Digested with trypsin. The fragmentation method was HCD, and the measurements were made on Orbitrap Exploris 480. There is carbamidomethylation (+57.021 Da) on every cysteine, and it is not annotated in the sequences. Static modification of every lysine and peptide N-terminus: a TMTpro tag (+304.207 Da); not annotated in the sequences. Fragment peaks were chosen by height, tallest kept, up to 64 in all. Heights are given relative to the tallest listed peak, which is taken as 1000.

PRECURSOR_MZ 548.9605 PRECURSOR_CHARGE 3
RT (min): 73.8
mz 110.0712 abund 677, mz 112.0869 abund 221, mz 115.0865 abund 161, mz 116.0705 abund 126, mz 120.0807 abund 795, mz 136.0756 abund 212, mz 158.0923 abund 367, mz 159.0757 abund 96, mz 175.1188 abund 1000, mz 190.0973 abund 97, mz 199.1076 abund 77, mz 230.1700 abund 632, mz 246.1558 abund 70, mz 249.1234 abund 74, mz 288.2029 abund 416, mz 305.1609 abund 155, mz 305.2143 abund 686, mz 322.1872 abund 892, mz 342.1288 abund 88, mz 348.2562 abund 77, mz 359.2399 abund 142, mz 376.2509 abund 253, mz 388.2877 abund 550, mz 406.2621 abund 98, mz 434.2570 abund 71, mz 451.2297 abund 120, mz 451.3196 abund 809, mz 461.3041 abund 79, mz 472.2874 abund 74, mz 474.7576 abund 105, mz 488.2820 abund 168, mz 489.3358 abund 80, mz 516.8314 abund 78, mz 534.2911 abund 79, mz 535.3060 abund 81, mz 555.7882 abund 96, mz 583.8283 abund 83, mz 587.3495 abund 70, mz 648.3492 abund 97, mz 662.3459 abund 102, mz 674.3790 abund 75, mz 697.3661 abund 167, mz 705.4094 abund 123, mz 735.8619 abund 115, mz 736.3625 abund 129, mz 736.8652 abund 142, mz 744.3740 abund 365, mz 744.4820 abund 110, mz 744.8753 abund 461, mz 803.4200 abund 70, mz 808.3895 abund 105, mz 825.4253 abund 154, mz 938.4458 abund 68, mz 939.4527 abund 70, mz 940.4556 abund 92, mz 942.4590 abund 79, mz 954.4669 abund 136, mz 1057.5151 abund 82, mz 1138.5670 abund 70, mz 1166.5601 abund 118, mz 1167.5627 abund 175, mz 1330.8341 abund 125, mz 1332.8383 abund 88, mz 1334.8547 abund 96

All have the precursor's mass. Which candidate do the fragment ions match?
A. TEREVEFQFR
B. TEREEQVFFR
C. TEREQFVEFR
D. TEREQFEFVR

C - TEREQFVEFR. Matching the b and y ions to the spectrum gives 8 for A, 8 for B, 11 for C and 8 for D.

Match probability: 0.99
Fragment ions: 112.09 = imm(R-NH3), 120.08 = imm(F), 158.09 = y1-NH3, 175.12 = y1, 305.16 = y2-NH3, 305.21 = whole tag, 322.19 = y2, 406.26 = b1, 451.23 = y3, 474.76 = b5^2+, 535.31 = b2, 555.79 = y8^2+, 662.35 = b8^2+, 674.38 = b3-NH3, 697.37 = y5, 803.42 = b4-NH3, 825.43 = y6, 954.47 = y7